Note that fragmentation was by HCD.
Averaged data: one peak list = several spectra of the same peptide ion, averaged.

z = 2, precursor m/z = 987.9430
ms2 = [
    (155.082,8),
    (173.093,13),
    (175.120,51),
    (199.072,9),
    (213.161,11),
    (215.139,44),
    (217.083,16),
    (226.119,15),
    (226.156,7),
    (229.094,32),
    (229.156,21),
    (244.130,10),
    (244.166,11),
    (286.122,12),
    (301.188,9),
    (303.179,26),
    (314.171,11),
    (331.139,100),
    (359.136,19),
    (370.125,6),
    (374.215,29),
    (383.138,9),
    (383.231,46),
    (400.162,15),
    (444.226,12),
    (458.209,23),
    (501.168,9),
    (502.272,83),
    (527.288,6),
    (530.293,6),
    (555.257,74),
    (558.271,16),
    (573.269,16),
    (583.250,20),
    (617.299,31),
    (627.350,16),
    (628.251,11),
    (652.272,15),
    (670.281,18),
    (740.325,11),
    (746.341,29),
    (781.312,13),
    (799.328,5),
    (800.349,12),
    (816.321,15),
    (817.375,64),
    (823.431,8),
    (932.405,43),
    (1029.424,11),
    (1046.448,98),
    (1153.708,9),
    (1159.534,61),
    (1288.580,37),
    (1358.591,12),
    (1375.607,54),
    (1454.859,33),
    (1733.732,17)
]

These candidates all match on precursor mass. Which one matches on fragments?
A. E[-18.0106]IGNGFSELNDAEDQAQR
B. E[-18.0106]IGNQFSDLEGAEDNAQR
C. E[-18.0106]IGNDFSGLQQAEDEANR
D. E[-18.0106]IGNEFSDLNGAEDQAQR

The answer is A. Count the b and y ions that match: 13 for A, 4 for B, 2 for C and 10 for D.

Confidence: 99%
Fragment matches:
y1	175.12
SE-H2O internal	199.07
SE internal	217.08
GNG internal	229.09
y2	303.18
y3	374.22
y4	502.27
b6-NH3	583.25
y5	617.30
b7-NH3	670.28
y6	746.34
b8-NH3	799.33
y7-NH3	800.35
y7	817.38
y8	932.41
y9-NH3	1029.42
y9	1046.45
y10	1159.53
y11	1288.58
b13	1358.59
y12	1375.61
y16-NH3	1733.73